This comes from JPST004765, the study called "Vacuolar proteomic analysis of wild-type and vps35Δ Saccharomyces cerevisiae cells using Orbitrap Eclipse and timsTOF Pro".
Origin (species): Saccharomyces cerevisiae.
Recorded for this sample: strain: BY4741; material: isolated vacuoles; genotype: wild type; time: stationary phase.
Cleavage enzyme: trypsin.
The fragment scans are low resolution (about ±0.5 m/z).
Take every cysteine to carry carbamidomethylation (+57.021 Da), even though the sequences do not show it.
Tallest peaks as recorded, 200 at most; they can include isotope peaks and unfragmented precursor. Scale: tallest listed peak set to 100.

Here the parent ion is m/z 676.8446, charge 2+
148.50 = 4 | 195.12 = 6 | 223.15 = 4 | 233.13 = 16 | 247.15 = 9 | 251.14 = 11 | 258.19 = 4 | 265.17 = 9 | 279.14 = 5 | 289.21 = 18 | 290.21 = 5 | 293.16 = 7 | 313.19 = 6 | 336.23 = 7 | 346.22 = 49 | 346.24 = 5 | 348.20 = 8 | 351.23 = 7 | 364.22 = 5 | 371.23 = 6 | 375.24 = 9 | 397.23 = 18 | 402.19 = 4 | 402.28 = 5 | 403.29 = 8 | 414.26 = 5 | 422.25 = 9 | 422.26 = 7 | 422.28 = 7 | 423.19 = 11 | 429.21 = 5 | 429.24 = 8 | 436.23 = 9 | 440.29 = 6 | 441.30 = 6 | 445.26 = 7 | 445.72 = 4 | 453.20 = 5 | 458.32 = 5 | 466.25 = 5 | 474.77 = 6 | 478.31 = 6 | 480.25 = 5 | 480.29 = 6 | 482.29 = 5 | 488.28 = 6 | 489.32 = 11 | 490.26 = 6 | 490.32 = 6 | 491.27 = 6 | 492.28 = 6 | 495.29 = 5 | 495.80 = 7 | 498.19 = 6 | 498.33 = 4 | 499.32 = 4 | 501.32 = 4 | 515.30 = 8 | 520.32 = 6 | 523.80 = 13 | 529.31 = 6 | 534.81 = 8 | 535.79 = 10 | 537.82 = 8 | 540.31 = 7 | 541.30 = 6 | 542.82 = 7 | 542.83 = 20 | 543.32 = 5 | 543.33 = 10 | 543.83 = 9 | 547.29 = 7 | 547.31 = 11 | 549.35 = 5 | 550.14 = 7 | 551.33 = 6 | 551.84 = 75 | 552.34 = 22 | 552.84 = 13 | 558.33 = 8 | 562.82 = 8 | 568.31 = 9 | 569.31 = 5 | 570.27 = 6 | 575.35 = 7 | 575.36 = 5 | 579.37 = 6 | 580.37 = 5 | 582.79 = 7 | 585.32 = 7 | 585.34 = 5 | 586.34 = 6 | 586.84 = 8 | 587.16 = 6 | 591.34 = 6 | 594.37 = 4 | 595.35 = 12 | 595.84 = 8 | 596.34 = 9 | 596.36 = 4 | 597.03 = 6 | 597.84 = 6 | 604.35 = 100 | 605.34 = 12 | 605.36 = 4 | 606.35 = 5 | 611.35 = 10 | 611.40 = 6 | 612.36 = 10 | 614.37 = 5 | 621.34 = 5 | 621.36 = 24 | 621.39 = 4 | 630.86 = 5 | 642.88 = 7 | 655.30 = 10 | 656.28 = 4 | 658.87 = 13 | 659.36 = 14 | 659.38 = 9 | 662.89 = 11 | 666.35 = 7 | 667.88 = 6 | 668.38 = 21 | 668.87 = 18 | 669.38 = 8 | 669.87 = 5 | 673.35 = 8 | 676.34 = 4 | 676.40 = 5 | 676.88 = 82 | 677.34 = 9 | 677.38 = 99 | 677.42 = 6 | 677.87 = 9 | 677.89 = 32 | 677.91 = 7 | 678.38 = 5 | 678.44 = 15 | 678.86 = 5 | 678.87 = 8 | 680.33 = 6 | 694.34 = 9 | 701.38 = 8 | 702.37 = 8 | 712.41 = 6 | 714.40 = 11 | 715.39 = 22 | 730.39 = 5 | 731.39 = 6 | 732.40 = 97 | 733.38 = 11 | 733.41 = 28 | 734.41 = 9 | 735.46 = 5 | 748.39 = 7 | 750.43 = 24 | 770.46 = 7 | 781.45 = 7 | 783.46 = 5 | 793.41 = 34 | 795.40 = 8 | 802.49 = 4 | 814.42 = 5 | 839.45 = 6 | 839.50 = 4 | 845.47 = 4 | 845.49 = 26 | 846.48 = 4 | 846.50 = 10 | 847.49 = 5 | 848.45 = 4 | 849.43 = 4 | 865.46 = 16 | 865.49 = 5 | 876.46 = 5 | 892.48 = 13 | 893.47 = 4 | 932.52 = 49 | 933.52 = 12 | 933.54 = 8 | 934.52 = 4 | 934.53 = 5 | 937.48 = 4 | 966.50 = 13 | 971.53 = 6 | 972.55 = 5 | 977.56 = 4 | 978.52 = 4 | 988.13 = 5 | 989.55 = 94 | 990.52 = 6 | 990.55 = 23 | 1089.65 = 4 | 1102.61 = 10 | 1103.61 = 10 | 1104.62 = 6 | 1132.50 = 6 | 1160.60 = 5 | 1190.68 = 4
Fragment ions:
ion	m/z
a_2	223.15
b_2-H2O	233.13
b_2	251.14
y_2	289.21
a_3	336.23
b_3-H2O	346.22
b_3	364.22
y_3	402.28
b_4-H2O	403.29
a_5	480.29
y_4	489.32
y_10^2	551.84
y_11^2	595.35
y_5	604.35
y_5+i	605.34
b_6	621.36
y_6-H2O	714.40
y_6-NH3	715.39
b_7-H2O	731.39
y_6	732.40
y_6+i	733.38
y_7	845.49
y_8	932.52
y_9-H2O	971.53
y_9	989.55
y_9+i	990.52
y_10	1102.61
b_11-H2O	1160.60
Best candidate: YSLGSLQDSINR [99%]
Elemental formula: C57H93N17O21 | Matched intensity: 32% | Bond coverage: 10 of 11 | Protein: Serine/threonine-protein kinase ENV7 (ENV7, Q12003) | Residues: 122-133 | Protein's organism: Saccharomyces cerevisiae | Termini: one end was not made by the enzyme | Order not shown by the fragments: N11-R12